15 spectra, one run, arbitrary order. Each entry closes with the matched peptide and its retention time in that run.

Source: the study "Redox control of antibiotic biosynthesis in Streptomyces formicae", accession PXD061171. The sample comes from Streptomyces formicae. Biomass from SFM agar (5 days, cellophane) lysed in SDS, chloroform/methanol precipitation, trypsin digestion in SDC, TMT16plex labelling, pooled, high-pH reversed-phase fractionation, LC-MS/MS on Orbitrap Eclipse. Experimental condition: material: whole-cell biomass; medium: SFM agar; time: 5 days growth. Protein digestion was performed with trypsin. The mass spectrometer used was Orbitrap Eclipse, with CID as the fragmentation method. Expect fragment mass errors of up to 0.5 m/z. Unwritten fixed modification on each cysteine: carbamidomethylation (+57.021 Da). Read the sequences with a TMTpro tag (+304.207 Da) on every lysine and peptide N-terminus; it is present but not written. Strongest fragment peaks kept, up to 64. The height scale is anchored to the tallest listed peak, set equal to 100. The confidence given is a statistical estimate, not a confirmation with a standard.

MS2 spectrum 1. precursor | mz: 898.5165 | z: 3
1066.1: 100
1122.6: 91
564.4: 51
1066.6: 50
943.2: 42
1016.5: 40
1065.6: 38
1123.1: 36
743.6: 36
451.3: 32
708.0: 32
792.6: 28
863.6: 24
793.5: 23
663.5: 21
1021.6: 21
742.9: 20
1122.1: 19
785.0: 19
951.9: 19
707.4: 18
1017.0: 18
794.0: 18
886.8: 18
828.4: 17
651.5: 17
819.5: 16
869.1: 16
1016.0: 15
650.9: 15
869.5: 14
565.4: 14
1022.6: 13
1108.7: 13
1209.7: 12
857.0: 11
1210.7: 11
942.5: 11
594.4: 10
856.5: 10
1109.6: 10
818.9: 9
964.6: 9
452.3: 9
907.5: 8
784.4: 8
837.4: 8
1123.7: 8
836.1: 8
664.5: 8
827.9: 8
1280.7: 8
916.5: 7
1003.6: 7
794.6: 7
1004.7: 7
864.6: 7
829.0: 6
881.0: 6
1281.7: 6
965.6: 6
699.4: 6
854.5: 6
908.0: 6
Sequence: ELVAHGFELLATSGTAEVLK [0.99]
Assigned peaks: y1 (451.3), y2 (564.4), y3 (663.5), y4 (792.6), y5 (863.6), y6 (964.6), y7 (1021.6), y8 (1108.7), y9 (1209.7), y10 (1280.7), y13^2 (818.9), b5 (854.5), b8^2 (594.4), b9^2 (650.9), b10^2 (707.4), b11^2 (742.9), b13^2 (837.4), b15^2 (916.5), b17^2 (1016.5), b18^2 (1065.6), y7-H2O (1003.6), b4-H2O (699.4), b14-H2O^2 (856.5), b16-H2O^2 (942.5), y1 13C (452.3), y2 13C (565.4), y3 13C (664.5), y5 13C (864.6), y6 13C (965.6), y7 13C (1022.6), y8 13C (1109.6), y9 13C (1210.7), y10 13C (1281.7)
Recorded at 97.6 min

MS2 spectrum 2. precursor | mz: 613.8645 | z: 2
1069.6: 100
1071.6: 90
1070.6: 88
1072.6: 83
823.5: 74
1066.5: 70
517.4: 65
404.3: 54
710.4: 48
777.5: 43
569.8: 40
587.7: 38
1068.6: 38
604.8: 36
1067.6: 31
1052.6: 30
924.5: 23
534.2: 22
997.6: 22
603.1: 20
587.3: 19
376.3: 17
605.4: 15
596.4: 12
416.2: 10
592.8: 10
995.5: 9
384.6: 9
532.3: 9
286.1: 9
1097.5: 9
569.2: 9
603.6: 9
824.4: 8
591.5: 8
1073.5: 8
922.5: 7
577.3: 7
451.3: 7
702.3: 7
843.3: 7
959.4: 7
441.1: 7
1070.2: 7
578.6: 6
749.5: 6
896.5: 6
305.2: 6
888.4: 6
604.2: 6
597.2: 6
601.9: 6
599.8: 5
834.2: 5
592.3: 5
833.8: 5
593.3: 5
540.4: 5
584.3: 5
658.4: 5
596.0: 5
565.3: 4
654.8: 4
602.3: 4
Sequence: VLPYFQR [0.95]
Assigned peaks: y5 (710.4), y6 (823.5), b1 (404.3), b2 (517.4), b4 (777.5), b5 (924.5), b6 (1052.6), y2-NH3 (286.1), b3-H2O (596.4), a1 (376.3), a4 (749.5), prec-H2O^2 (604.8), y6 13C (824.4)
Recorded at 74.7 min

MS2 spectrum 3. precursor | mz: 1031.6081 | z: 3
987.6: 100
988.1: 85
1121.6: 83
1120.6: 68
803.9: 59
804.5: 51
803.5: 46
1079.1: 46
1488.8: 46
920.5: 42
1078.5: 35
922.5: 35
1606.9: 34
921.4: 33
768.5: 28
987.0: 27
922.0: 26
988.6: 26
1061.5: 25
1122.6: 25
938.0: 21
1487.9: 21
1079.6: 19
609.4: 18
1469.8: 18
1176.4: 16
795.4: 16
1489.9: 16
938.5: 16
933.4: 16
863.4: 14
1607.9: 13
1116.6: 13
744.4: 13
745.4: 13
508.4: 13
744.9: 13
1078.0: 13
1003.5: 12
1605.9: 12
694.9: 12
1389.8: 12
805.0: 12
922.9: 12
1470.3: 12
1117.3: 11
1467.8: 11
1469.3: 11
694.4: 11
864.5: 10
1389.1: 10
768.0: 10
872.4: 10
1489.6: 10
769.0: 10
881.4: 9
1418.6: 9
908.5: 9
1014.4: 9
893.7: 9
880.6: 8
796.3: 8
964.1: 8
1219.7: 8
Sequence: NGKPVLGLFAPGNVPVEWTGK [0.99]
Assigned peaks: y2 (508.4), y3 (609.4), y4 (795.4), y7 (1120.6), y8 (1219.7), y11 (1487.9), y11^2 (744.4), y15^2 (938.5), b3 (908.5), b8^2 (694.4), b9^2 (768.0), b10 (1605.9), b10^2 (803.9), b14^2 (987.0), b12^2 or a3 (880.6), y4 13C (796.3)
Recorded at 93.8 min

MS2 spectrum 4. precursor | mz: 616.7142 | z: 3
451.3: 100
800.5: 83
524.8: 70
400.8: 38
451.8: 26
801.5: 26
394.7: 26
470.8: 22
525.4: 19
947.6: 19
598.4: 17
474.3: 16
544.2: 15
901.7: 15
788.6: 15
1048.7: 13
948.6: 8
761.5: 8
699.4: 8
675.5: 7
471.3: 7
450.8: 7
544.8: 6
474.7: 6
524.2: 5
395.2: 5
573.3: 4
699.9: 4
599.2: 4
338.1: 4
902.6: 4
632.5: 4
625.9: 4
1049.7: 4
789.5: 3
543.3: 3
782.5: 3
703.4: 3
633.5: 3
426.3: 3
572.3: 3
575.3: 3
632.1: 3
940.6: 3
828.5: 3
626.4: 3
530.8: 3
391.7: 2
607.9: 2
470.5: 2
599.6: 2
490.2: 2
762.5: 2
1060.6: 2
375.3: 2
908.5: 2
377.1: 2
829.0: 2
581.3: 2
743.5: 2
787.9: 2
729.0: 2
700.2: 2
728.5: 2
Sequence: TVVALLFPAGTVTVR [0.99]
Assigned peaks: y3 (375.3), y5 (575.3), y6 (632.5), y7 (703.4), y8 (800.5), y8^2 (400.8), y9 (947.6), y10 (1060.6), y10^2 (530.8), b4 (675.5), b5 (788.6), b6 (901.7), b6^2 (451.3), b7 (1048.7), b7^2 (524.8), y8-H2O (782.5), y4 or y9^2 (474.3), b5 13C (789.5), y8 13C (801.5), b6 13C (902.6), y9 13C (948.6), b7 13C (1049.7)
Recorded at 102.0 min

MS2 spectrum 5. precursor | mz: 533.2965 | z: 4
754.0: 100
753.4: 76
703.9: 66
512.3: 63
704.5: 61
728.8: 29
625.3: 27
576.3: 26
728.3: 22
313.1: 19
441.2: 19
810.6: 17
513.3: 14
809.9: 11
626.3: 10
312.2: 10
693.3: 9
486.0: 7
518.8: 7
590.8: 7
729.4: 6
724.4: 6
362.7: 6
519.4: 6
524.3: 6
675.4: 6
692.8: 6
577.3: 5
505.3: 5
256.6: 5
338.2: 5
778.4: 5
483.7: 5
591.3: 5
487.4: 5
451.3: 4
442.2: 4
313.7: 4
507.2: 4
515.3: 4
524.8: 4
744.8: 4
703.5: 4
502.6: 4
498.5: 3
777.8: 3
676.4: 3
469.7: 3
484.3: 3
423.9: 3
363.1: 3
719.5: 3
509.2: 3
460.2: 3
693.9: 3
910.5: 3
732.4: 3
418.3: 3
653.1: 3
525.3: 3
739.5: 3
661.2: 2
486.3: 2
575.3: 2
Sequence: LSAVADRYPEVIAEHR [0.99]
Assigned peaks: y2 (312.2), y3 (441.2), y4 (512.3), y5 (625.3), y5^2 (313.1), y6 (724.4), y11^2 (693.3), y12^2 (728.8), b1 (418.3), b2 (505.3), b3 (576.3), b4 (675.4), b8^2 (590.8), b10^2 (703.9), b11^2 (753.4), b12^2 (809.9), b2-H2O (487.4), y3 13C (442.2), y4 13C (513.3), b3 13C (577.3), y5 13C (626.3), b4 13C (676.4)
Recorded at 65.6 min

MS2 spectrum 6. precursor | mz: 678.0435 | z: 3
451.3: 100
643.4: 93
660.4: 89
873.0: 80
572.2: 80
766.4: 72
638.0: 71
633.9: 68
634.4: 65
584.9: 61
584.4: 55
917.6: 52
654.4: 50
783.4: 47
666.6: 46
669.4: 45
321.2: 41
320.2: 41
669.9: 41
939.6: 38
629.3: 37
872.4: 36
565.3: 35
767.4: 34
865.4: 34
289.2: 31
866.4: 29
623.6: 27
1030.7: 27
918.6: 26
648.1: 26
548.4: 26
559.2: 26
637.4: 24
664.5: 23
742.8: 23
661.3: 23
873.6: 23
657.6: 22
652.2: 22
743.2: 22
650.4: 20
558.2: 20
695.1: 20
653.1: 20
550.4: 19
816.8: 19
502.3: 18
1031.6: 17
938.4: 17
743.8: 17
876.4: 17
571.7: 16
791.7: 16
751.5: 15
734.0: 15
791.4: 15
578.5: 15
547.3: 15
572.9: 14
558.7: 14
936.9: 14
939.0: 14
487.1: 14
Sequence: LLAISDLHVAYQDNR [0.99]
Assigned peaks: y2 (289.2), y5 (695.1), y6 (766.4), y7 (865.4), y9^2 (558.2), b6 (917.6), b7 (1030.7), b8^2 (584.4), b9^2 (633.9), b10^2 (669.4), b13^2 (872.4), y6 13C (767.4), b6 13C (918.6), b7 13C (1031.6)
Recorded at 82.9 min

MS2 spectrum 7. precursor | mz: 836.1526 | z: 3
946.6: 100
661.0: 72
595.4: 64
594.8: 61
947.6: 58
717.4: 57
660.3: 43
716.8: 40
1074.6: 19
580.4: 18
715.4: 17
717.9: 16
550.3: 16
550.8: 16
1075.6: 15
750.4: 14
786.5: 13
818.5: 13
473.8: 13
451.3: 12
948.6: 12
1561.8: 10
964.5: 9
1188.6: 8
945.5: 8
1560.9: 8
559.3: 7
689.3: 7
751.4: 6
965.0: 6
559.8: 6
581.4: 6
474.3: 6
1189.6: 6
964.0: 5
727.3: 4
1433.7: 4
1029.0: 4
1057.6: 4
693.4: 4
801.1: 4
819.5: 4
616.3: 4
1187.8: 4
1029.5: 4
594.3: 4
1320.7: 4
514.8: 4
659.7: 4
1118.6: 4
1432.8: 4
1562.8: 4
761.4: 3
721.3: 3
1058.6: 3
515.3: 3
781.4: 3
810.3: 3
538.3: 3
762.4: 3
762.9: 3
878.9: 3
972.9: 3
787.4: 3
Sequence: EDIVAITAAMLQPVGLEK [0.99]
Assigned peaks: y1 (451.3), y2 (580.4), y3 (693.4), y4 (750.4), y6 (946.6), y6^2 (473.8), y7 (1074.6), y8 (1187.8), y8^2 (594.3), y12 (1561.8), b4 (761.4), b6 (945.5), b9 (1188.6), b9^2 (594.8), b11 (1432.8), b11^2 (717.4), b12 (1560.9), b14^2 (878.9), b16^2 (964.5), y7-NH3 (1057.6), b10^2 or y9^2 (660.3), y2 13C (581.4), y4 13C (751.4), y6 13C (947.6), y7-NH3 13C (1058.6), y7 13C (1075.6), b9 13C (1189.6), y12 13C (1562.8)
Recorded at 108.3 min

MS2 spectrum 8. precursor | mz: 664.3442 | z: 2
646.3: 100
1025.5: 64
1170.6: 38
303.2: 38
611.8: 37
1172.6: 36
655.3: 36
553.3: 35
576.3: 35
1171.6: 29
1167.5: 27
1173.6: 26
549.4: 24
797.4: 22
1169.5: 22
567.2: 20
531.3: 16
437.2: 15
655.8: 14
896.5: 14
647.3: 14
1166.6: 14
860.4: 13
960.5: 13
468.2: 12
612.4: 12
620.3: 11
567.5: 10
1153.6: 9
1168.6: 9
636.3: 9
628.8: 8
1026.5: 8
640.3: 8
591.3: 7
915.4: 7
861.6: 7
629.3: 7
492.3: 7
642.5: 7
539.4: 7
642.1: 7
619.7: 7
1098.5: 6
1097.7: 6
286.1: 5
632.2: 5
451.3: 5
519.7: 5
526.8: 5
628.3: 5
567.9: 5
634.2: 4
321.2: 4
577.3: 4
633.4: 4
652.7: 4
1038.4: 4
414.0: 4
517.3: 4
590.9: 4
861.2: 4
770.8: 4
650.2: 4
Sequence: YAEEVEQR [0.99]
Assigned peaks: y2 (303.2), y4 (531.3), y7 (860.4), b1 (468.2), b2 (539.4), b4 (797.4), b5 (896.5), b6 (1025.5), b7 (1153.6), y2-NH3 (286.1), prec-H2O^2 (655.3), y7 13C (861.2), b6 13C (1026.5)
Recorded at 46.0 min

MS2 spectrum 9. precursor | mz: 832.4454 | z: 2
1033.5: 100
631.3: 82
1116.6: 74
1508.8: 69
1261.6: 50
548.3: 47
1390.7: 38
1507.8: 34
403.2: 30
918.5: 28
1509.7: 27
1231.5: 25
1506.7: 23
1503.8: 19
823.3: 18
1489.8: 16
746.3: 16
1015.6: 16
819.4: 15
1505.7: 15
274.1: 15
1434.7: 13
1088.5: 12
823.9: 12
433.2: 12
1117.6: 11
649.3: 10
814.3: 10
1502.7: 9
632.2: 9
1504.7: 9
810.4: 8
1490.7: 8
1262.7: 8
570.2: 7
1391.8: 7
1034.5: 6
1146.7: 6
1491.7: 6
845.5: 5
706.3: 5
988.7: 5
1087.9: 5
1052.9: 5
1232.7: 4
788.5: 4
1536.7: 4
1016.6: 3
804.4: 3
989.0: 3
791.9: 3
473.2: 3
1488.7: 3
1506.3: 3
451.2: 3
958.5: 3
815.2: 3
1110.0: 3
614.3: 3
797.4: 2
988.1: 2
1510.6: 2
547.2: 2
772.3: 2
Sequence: QDTGLVDLDEVR [0.99]
Assigned peaks: y2 (274.1), y3 (403.2), y5 (631.3), y6 (746.3), y7 (845.5), y8 (958.5), y9 (1015.6), y10 (1116.6), y11 (1231.5), b1 (433.2), b2 (548.3), b3 (649.3), b4 (706.3), b5 (819.4), b6 (918.5), b7 (1033.5), b8 (1146.7), b9 (1261.6), b10 (1390.7), b11 (1489.8), y5-NH3 (614.3), prec-H2O^2 (823.3), b7 13C (1034.5), y10 13C (1117.6), b9 13C (1262.7), b10 13C (1391.8), b11 13C (1490.7)
Recorded at 67.6 min

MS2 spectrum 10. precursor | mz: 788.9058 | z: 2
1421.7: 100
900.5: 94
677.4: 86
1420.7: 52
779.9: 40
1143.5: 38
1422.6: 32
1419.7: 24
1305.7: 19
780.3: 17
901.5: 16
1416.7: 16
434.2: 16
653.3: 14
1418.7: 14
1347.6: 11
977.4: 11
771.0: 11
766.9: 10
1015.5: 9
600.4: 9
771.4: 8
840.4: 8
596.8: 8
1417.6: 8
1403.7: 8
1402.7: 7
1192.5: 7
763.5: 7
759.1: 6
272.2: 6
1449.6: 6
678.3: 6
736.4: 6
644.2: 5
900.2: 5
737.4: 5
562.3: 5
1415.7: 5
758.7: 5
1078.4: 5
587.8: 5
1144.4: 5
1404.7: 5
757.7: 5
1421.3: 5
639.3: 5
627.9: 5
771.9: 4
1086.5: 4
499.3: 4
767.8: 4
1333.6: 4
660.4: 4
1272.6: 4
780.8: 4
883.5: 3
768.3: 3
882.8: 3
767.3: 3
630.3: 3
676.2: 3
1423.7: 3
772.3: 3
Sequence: EGADYHTNLPR [0.99]
Assigned peaks: y2 (272.2), y4 (499.3), y5 (600.4), y7 (900.5), y8 (1015.5), y9 (1086.5), y10 (1143.5), b1 (434.2), b3 (562.3), b4 (677.4), b5 (840.4), b6 (977.4), b7 (1078.4), b8 (1192.5), b9 (1305.7), b9^2 (653.3), b10 (1402.7), y7-NH3 (883.5), prec-H2O^2 (779.9), b4 13C (678.3), y7 13C (901.5), y10 13C (1144.4), b10 13C (1403.7)
Recorded at 42.8 min

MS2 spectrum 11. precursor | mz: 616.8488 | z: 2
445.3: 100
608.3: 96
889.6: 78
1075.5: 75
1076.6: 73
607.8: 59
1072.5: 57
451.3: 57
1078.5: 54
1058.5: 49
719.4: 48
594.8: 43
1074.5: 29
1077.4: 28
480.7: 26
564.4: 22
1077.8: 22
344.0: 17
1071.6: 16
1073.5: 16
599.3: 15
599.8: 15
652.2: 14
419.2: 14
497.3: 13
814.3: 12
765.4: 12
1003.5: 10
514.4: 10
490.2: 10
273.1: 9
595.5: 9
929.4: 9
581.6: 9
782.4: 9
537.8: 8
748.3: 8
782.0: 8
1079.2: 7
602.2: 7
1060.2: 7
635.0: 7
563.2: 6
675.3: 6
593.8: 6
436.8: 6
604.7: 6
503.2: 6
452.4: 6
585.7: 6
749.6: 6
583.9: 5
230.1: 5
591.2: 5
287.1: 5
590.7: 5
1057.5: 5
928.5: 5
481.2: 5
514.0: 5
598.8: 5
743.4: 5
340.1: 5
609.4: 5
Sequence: NAQTPIER [0.95]
Assigned peaks: y4 (514.4), y6 (743.4), y7 (814.3), b1 (419.2), b2 (490.2), b4 (719.4), b6 (929.4), b7 (1058.5), y2-NH3 (287.1), y4-NH3 (497.3), prec-H2O^2 (608.3)
Recorded at 37.5 min

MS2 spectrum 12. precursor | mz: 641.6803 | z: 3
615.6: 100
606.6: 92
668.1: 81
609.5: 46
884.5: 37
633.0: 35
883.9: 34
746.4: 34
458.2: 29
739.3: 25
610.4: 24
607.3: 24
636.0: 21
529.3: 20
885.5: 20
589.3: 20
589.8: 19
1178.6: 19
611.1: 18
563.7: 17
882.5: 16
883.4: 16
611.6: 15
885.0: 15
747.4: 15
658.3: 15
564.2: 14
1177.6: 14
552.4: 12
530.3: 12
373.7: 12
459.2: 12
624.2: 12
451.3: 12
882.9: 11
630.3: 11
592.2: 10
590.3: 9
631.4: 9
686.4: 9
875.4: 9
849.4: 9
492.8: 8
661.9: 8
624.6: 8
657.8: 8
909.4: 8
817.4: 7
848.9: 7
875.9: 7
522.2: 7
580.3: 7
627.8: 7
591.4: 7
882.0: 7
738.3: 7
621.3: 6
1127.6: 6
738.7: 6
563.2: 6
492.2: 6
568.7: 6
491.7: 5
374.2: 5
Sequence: NVIDACAEHGTK [0.99]
Assigned peaks: y1 (451.3), y2 (552.4), y3 (609.5), y5 (875.4), b5 (817.4), b9^2 (658.3), b10^2 (686.4), y4^2 or b4^2 (373.7), y8^2 or b8^2 (589.3), y4 or b4 (746.4), y8 or b8 (1177.6), prec-H2O^3 (636.0), y3 13C (610.4)
Recorded at 50.5 min

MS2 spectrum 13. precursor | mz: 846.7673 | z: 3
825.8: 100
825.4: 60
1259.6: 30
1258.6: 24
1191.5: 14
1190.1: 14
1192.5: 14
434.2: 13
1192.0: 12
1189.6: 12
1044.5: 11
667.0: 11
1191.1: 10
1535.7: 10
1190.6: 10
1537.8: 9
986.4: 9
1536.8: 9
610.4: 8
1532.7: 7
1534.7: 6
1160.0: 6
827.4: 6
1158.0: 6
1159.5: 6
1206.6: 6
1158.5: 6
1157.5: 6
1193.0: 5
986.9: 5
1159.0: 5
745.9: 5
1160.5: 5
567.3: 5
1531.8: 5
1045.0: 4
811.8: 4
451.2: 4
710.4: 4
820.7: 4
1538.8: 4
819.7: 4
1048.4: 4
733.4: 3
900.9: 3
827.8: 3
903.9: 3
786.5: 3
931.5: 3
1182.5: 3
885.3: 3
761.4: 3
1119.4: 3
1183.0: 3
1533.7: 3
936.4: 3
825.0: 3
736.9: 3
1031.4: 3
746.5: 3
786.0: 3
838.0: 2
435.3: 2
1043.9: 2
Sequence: FDKGYISAYFATDM[+15.9949]ER [0.99]
Assigned peaks: y3 (451.2), y7 (885.3), y8 (1048.4), y9 (1119.4), y10 (1206.6), y14^2 (986.4), y15^2 (1043.9), b2 (567.3), b5^2 (610.4), b6^2 (667.0), b7^2 (710.4), b8^2 (745.9), b9^2 (827.4), b10^2 (900.9), b15^2 (1182.5), y3-NH3 (434.2), y10-NH3 (1189.6), y3-NH3 13C (435.3)
Recorded at 81.2 min

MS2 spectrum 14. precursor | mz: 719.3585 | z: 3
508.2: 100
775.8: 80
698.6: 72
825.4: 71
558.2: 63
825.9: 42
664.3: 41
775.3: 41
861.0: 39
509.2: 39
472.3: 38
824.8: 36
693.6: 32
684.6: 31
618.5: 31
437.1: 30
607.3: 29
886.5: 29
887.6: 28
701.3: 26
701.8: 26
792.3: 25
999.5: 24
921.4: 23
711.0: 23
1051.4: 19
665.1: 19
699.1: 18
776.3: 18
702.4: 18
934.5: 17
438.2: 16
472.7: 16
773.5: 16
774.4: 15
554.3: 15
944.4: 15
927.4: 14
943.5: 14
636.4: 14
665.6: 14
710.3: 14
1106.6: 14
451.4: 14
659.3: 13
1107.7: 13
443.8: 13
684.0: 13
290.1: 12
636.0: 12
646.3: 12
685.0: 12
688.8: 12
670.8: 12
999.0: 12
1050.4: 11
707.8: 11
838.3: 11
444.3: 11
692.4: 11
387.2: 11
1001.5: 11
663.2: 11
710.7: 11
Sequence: GPVSAGLGYEEQGVAM[+15.9949]DR [0.99]
Assigned peaks: y2 (290.1), y3 (437.1), y4 (508.2), y5 (607.3), y6 (664.3), y7 (792.3), y8 (921.4), y9 (1050.4), y11^2 (636.0), y12^2 (692.4), b3 (558.2), b6 (773.5), b7 (886.5), b8 (943.5), b9 (1106.6), b9^2 (554.3), b10^2 (618.5), b13^2 (775.8), b14^2 (825.4), y6-H2O (646.3), y4 13C (509.2), y6 13C (665.1)
Recorded at 60.4 min

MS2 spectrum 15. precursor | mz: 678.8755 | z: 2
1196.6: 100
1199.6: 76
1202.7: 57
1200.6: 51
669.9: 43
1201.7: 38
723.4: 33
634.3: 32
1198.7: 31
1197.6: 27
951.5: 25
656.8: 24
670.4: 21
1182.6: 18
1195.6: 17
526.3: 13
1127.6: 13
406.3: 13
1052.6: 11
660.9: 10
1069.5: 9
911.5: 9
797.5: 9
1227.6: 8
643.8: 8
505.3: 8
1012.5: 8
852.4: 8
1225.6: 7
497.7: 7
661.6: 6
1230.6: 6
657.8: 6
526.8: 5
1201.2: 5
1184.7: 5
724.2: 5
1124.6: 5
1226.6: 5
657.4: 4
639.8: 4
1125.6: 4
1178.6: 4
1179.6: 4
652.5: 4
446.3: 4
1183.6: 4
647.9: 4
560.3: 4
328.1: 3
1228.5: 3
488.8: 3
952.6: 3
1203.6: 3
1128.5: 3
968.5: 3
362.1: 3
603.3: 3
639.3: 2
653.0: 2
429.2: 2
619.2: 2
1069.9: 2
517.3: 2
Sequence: TVEYNTGLR [0.99]
Assigned peaks: y4 (446.3), y5 (560.3), y6 (723.4), y6^2 (362.1), y7 (852.4), y8 (951.5), b1 (406.3), b2 (505.3), b3 (634.3), b4 (797.5), b5 (911.5), b6 (1012.5), b7 (1069.5), b8 (1182.6), y3-NH3 (328.1), y4-NH3 (429.2), b7-NH3 (1052.6), prec-H2O^2 (669.9), y6 13C (724.2), y8 13C (952.6), b8 13C (1183.6)
Recorded at 52.4 min